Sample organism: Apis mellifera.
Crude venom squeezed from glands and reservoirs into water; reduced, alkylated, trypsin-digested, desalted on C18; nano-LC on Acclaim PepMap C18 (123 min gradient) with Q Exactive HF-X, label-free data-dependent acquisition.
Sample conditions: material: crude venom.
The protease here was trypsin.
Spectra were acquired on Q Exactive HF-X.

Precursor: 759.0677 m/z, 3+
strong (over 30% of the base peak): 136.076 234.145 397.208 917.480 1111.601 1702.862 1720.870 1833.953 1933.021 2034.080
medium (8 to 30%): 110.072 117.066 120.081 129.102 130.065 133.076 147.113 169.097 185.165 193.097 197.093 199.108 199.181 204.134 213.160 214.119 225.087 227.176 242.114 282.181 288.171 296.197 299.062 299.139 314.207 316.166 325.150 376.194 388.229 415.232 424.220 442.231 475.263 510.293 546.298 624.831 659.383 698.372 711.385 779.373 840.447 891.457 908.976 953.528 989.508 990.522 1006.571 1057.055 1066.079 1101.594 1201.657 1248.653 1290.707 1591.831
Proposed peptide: [Carbamidomethyl]-SPTVLEELTHGTLAASTLYSK
Estimated probability: 75%
Matched peaks: 2034.080 -> y19 | 1833.953 -> y17 | 1933.021 -> y18 | 1720.870 -> y16 | 1111.601 -> y11 | 1702.862 -> y16-18 | 917.480 -> y17^2 | 136.076 -> imm. Y | 234.145 -> y2 | 397.208 -> y3 | 1248.653 -> y12 | 117.066 -> a1 | 110.072 -> imm. H | 1591.831 -> y15 | 185.165 -> int. VL-28 | 242.114 -> b2 | 953.528 -> y9 | 624.831 -> y12^2 | 147.113 -> y1 | 698.372 -> y6 | 129.102 -> y1-18 | 214.119 -> a2 | 213.160 -> int. VL | 840.447 -> y8 | 424.220 -> b4-18 | 510.293 -> y4 | 1057.055 -> y20-18^2 | 314.207 -> int. TVL | 296.197 -> int. TVL-18 | 442.231 -> b4 | 908.976 -> y17-17^2 | 199.108 -> y3^2 | 1066.079 -> y20^2 | 325.150 -> b3-18